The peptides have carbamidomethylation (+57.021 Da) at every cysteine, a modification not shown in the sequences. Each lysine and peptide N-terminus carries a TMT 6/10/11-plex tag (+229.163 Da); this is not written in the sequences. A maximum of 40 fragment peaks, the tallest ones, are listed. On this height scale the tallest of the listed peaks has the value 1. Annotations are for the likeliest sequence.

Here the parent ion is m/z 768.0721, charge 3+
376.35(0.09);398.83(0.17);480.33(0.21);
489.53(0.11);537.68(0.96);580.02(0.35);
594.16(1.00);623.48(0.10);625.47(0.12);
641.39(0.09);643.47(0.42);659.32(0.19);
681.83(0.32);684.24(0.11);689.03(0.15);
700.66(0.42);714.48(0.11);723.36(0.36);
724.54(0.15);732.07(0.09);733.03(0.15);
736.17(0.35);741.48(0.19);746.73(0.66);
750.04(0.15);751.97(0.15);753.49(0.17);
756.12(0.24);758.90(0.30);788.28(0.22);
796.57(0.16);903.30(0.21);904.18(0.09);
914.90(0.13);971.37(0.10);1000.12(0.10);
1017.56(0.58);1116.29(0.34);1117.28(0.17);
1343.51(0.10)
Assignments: 788.28 [y7], 903.30 [y8 +N[Deamidated]], 1017.56 [y9 +N], 1116.29 [y10 +V], 1343.51 [y12 +NI], 659.32 [b5], 796.57 [b6 +H], 398.83 [b6++], 480.33 [b7++ +Y], 537.68 [b8++ +N], 594.16 [b9++ +I], 643.47 [b10++ +V], 700.66 [b11++ +N], 914.90 [b15++], 971.37 [b16++ +L], 1000.12 [b17++ +G], 684.24 [y6-NH3], 641.39 [b5-H2O], 904.18 [y8 isotope], 1117.28 [y10 isotope]
Proposed peptide: GATLSHYNIVNN[Deamidated]SNILGER - more likely than not, 75%; alternatively GATLSHYNIVNNSN[Deamidated]ILGER - less likely, 10%; alternatively GATLSHYNIVN[Deamidated]NSNILGER - less likely, 10%
These differ only in where the modification sits.
Protein: Medium-chain acyl-CoA ligase ACSF2, mitochondrial (ACSF2, Q96CM8); Residues: 272-290; Species: Homo sapiens; Precursor neutral mass: 2301.194 Da

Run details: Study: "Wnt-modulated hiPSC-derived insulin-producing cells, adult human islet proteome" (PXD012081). Species of origin: Homo sapiens. The sample: run type: fraction series; material: hiPSC-derived pancreatic endocrine cells and adult pancreatic islets (mixed in TMT pool); extract: basic pH reversed-phase peptide fraction. Peptides were generated by digestion with trypsin. Fragment spectra were generated by CID and measured on Orbitrap Fusion. Fragment m/z values are accurate only to about 0.5.